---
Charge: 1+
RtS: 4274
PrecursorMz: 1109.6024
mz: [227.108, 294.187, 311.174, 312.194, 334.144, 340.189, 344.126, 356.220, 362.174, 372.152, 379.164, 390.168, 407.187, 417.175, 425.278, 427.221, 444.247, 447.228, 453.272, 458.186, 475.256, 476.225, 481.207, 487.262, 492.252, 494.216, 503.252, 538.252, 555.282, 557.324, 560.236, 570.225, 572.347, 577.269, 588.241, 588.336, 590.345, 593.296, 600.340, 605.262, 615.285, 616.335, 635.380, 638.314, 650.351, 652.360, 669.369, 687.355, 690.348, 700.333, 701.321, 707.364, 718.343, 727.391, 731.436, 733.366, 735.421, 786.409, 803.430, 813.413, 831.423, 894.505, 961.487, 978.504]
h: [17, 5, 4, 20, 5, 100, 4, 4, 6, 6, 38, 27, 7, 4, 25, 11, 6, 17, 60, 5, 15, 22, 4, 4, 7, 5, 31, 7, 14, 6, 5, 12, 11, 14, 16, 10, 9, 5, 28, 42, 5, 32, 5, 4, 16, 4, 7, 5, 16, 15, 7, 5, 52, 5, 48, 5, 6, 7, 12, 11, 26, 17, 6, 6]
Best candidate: SQYPEIIFL [high]
Modified residues: none
Molecular formula: C54H80N10O15
Theoretical neutral mass: 1108.5805 Da
Intensity explained: 63%
Taxon: Homo sapiens
Neutral mass: 1108.595 Da
Residues whose order the peaks leave open: S1-Q2
Annotation: 731.436 [y6] | 894.505 [y7] | 379.164 [b3] | 476.225 [b4] | 605.262 [b5] | 718.343 [b6] | 831.423 [b7] | 978.504 [b8] | 588.241 [b5-NH3] | 700.333 [b6-H2O] | 701.321 [b6-NH3] | 813.413 [b7-H2O] | 961.487 [b8-NH3] | 577.269 [a5] | 690.348 [a6] | 803.430 [a7] | 340.189 [int. PEI] | 356.220 [int. EII] | 372.152 [int. YPE-H2O] | 390.168 [int. YPE] | 453.272 [int. PEII] | 503.252 [int. YPEI] | 600.340 [int. PEIIF]

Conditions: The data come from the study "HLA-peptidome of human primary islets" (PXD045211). Sample origin: Homo sapiens. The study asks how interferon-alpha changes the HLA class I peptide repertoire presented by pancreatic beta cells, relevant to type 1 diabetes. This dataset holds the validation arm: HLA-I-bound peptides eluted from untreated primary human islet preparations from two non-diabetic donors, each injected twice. Experimental condition: material: pancreatic islets; clinical group: non-diabetic donor; treatment: none (untreated); extract: HLA class I-bound peptides (W6/32 immunoprecipitation). The samples were not digested with a protease. The mass spectrometer used for acquisition was timsTOF SCP.